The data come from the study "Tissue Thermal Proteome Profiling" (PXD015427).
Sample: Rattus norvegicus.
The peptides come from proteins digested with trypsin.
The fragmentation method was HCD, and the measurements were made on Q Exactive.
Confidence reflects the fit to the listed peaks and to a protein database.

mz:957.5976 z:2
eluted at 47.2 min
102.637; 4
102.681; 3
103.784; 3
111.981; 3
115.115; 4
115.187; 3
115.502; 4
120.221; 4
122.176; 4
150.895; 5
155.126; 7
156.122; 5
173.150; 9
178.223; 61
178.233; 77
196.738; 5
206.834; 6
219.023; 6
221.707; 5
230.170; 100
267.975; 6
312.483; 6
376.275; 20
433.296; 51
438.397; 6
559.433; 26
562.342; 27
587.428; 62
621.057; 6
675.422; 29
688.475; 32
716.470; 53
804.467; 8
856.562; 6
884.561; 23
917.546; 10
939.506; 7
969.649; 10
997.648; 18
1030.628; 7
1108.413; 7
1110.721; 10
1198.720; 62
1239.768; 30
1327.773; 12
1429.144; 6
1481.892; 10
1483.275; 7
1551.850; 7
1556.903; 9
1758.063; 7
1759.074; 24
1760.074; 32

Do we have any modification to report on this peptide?
Yes, the peptide bears a TMT 6/10/11-plex tag on the N-terminus, a TMT 6/10/11-plex tag on K1 and a TMT 6/10/11-plex tag on K11.

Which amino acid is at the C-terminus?
That is lysine (K).

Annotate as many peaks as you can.
376.28 y1; 433.30 y2; 562.34 y3; 675.42 y4; 804.47 y5; 917.55 y6; 1030.63 y7; 1198.72 y9; 1327.77 y10; 587.43 b1; 716.47 b2; 884.56 b4; 997.65 b5; 1110.72 b6; 1239.77 b7; 1481.89 b9; 559.43 a1; 688.48 a2; 856.56 a4; 969.65 a5; 230.17 whole tag

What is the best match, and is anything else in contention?
* [TMT6plex]-K[TMT6plex]EPALLELEGK[TMT6plex] | very high, 99%

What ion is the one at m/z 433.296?
Ion: y2. m/z: 433.296. Corresponds to the last 2 residues (GK), charge 1+.

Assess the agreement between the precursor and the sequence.
The calculated m/z is 957.5976, so the error is 0.0 ppm.

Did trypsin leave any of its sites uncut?
1 (after K1).

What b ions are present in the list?
b1, b2, b4, b5, b6, b7 and b9.